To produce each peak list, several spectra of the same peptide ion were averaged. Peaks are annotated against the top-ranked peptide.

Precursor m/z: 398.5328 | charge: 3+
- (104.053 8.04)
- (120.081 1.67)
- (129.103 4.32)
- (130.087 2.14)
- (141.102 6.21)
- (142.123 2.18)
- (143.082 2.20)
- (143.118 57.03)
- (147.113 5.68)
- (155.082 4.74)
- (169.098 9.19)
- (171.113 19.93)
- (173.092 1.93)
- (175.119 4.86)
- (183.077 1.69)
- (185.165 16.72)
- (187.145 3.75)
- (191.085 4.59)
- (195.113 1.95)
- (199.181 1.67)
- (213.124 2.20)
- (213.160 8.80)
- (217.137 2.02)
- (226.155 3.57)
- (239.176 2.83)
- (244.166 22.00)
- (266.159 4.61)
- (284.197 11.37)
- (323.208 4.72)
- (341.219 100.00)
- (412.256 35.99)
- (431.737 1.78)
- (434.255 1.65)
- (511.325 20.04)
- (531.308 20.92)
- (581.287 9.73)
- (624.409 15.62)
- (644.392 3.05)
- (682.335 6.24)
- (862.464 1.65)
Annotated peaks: 175.119 (y1), 434.255 (y3), 531.308 (y4), 266.159 (y4(2+)), 644.392 (y5), 862.464 (y7), 431.737 (y7(2+)), 183.077 (b2-18), 173.092 (a2), 104.053 (immonium M)
First choice: EAMSMIPMKR
ID confidence: fairly confident
Molecular formula: C49H88N14O14S3
Calculated monoisotopic mass: 1192.5767 Da
Bonds covered: 5 of 9
Residues the ladder does not order: E1-M3, S4-M5, M8-K9

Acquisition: The sample analysed here came from Escherichia coli. MS/MS fragmentation: HCD.